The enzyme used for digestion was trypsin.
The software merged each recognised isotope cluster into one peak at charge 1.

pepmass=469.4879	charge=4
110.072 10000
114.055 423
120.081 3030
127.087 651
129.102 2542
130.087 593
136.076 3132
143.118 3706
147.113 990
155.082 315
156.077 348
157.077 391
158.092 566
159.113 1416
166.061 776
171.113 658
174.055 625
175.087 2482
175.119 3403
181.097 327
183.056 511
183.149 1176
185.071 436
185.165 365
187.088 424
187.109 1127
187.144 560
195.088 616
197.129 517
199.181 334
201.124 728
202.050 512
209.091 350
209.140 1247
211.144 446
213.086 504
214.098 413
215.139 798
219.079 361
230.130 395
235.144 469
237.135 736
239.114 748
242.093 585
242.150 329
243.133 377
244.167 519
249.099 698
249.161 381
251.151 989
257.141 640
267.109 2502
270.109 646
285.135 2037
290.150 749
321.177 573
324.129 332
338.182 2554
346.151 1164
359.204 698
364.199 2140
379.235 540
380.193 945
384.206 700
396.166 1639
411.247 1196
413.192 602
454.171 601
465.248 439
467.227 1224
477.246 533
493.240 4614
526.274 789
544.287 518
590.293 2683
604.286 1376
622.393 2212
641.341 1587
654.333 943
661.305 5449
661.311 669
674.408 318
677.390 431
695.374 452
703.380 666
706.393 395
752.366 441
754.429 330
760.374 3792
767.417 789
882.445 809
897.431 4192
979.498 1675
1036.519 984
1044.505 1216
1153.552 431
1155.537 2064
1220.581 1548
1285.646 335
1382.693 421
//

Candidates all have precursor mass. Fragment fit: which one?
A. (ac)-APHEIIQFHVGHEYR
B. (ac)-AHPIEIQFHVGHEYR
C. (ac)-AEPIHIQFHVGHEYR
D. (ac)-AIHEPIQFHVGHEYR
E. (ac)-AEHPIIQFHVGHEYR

D; (ac)-AIHEPIQFHVGHEYR. How many b and y ions does each candidate match? 12 for A, 12 for B, 12 for C, 15 for D and 12 for E.

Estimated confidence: near certain, 99%
Ion assignments: 175.119 (y1); 338.182 (y2); 467.227 (y3); 604.286 (y4); 661.305 (y5); 760.374 (y6); 897.431 (y7); 1044.505 (y8); 1285.646 (y10); 1382.693 (y11); 114.055 (b1); 364.199 (b3); 493.240 (b4); 590.293 (b5); 703.380 (b6); 158.092 (y1-NH3); 1155.537 (y9-NH3); 465.248 (a4); 183.149 (internal-PI-CO); 195.088 (internal-GH); 209.140 (internal-HV-CO); 211.144 (internal-PI); 237.135 (internal-HV); 239.114 (internal-HE-CO); 242.150 (internal-IQ); 249.099 (internal-HE-H2O); 251.151 (internal-IH); 257.141 (internal-FH-CO); 267.109 (internal-HE); 285.135 (internal-FH); 324.129 (internal-GHE); 380.193 (internal-IHE); 384.206 (internal-FHV); 413.192 (internal-QFH); 477.246 (internal-IHEP); 526.274 (internal-IQFH); 110.072 (Imm-H); 120.081 (Imm-F); 136.076 (Imm-Y)